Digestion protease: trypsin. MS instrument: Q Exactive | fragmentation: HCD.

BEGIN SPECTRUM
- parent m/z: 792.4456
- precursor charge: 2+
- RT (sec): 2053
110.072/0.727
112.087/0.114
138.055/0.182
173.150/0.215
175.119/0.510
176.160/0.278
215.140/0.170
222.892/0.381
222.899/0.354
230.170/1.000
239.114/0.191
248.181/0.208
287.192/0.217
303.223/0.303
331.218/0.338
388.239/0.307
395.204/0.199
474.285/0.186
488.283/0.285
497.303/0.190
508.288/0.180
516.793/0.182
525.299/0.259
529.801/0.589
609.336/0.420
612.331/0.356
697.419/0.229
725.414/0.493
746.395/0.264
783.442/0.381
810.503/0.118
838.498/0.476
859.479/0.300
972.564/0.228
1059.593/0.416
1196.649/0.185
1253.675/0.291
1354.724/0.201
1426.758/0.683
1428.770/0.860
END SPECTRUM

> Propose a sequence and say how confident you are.
(tmt)-TGHSLLHTLYGR
Probability correct: 0.99
Could also be: none close

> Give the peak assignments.
immonium H = 110.07, immonium R-NH3 = 112.09, y1 = 175.12, internal-TL = 215.14, intact tag = 230.17, internal-HT = 239.11, a1 = 303.22, b1 = 331.22, b2 = 388.24, y3 = 395.20, b7 2+ = 488.28, a3 = 497.30, y4 = 508.29, b3 = 525.30, b8-H2O 2+ = 529.80, y5 = 609.34, b4 = 612.33, a5 = 697.42, b5 = 725.41, y6 = 746.40, p-H2O 2+ = 783.44, a6 = 810.50, b6 = 838.50, y7 = 859.48, y8 = 972.56, y9 = 1059.59, y10 = 1196.65, y11 = 1253.68